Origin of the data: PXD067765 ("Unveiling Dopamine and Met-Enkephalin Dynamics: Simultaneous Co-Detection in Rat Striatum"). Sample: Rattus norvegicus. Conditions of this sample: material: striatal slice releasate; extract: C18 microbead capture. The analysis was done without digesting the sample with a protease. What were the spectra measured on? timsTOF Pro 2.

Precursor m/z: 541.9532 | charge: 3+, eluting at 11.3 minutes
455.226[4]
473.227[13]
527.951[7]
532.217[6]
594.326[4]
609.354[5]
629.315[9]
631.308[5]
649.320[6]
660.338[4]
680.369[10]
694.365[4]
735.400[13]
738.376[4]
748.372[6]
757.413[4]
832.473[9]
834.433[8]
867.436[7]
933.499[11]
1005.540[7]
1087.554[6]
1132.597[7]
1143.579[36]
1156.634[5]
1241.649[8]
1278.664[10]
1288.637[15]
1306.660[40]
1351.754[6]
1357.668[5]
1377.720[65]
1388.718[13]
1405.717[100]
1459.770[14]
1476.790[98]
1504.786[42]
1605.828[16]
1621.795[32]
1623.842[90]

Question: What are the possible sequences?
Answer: SGEKAVGKEEKYVVT (confidence 0.99)

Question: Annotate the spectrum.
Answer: b13 at 1405.717; a14 at 1476.790; prec at 1623.842; a13 at 1377.720; b14 at 1504.786; b12 at 1306.660; b11 at 1143.579; b12-H2O at 1288.637; b5 at 473.227; b13-NH3 at 1388.718; a12 at 1278.664; b7 at 629.315; y7 at 867.436; y5 at 609.354; b13-H2O++ at 694.365; b8 at 757.413; b5-H2O at 455.226

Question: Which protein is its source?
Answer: Microtubule-associated protein 1A (Map1a, P34926), residues 931 to 945; it is shared, with other genes numbering 2.

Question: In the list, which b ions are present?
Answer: b5, b7, b8, b11, b12, b13 and b14.

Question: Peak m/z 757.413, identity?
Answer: Peak m/z 757.413 -> b8: the first 8 residues (SGEKAVGK), charge 1+.

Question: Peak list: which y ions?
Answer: y5 and y7.